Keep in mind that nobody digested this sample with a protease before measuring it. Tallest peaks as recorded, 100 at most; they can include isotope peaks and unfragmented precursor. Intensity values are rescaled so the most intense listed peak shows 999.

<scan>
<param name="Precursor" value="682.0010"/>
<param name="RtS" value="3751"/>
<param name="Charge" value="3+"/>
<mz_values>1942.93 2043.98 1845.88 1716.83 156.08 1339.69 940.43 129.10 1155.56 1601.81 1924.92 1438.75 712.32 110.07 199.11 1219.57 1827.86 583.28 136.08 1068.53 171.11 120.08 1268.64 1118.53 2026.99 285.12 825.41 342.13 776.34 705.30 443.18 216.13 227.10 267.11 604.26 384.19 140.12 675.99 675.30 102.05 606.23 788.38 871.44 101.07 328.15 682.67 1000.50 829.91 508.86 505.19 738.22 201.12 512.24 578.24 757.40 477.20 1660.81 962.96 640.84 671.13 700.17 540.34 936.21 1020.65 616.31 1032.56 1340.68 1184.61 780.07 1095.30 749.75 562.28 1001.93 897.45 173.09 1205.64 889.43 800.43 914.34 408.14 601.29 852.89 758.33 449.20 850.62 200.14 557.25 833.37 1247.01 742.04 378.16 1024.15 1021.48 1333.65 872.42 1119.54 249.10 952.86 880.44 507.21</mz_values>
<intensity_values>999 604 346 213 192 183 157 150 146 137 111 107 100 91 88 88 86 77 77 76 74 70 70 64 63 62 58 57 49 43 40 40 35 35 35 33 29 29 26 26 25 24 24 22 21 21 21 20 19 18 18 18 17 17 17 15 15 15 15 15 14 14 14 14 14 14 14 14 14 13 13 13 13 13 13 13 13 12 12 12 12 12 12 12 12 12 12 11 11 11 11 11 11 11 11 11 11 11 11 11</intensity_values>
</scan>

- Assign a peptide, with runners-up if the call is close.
  TPEDYVALSKDIEAQVEH - confident, 99%

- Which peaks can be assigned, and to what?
  y17 (1942.93) | p (2043.98) | y16 (1845.88) | y15 (1716.83) | y1 (156.08) | y12 (1339.69) | y8 (940.43) | y10 (1155.56) | y14 (1601.81) | y17-H2O (1924.92) | y13 (1438.75) | y6 (712.32) | imm. H (110.07) | b2 (199.11) | b11 (1219.57) | y16-H2O (1827.86) | y5 (583.28) | imm. Y (136.08) | y9 (1068.53) | a2 (171.11) | y11 (1268.64) | y2 (285.12) | y7 (825.41) | int. PED (342.13) | b7 (776.34) | b6 (705.30) | b4 (443.18) | int. SK (216.13) | int. PE (227.10) | y2-H2O (267.11) | int. PEDYV (604.26) | y3 (384.19) | p-H2O+++ (675.99) | int. PEDYVA (675.30) | imm. E (102.05) | b5 (606.23) | b16-H2O++ (871.44) | imm. Q (101.07) | b3 (328.15) | int. PEDY (505.19) | int. LS (201.12) | y4 (512.24) | a5 (578.24) | b15 (1660.81) | y17-H2O++ (962.96) | y12 isotope (1340.68) | b8 (889.43) | int. EDY (408.14) | b11-H2O++ (601.29) | b7-H2O (758.33) | int. DYVA (449.20) | int. DYV (378.16) | b16++ (880.44) | int. EDYV (507.21)

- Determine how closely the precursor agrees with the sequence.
  The error is +0.7 ppm, given a calculated m/z of 682.0005.